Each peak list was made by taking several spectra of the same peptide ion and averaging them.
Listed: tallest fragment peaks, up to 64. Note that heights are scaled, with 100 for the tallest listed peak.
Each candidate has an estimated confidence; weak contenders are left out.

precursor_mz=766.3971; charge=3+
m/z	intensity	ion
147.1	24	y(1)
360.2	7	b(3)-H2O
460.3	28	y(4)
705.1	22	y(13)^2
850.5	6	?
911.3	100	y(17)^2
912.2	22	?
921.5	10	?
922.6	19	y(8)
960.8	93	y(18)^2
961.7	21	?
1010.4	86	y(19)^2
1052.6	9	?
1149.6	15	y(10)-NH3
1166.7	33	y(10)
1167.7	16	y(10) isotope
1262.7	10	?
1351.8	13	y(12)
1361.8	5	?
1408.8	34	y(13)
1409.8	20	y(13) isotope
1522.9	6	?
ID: MM(+15.99)VVLGELGGKDEYSLVEALK (uncertain) / M(+15.99)MVVLGELGGKDEYSLVEALK (outside chance)

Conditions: Biological source: Zea mays. Peptide fragmentation: HCD. Fragment tolerance: 0.5 m/z.